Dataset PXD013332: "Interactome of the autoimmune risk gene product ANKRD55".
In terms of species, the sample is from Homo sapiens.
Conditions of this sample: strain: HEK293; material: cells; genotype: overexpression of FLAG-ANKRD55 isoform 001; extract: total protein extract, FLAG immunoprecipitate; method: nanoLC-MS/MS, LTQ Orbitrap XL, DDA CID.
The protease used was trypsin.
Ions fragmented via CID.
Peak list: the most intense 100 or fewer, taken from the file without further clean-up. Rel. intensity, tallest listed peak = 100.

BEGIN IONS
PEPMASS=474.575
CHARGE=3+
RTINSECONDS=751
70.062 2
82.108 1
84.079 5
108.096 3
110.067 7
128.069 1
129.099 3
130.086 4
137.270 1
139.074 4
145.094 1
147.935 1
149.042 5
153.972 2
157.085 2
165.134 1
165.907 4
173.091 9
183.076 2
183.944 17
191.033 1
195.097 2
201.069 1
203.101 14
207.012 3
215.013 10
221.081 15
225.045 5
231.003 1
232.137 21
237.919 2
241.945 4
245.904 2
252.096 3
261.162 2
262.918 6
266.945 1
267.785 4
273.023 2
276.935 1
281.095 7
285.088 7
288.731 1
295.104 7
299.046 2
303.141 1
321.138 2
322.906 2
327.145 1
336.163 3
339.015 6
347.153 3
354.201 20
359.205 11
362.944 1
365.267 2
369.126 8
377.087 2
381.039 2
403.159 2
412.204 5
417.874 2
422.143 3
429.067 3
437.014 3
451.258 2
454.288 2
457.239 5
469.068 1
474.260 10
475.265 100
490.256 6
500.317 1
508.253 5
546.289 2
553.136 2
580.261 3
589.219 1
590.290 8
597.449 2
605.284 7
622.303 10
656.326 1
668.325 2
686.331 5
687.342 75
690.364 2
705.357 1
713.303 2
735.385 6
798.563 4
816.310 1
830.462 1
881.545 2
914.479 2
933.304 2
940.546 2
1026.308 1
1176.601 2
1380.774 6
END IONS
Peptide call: no peptide assigned
Measured neutral mass: 1420.703 Da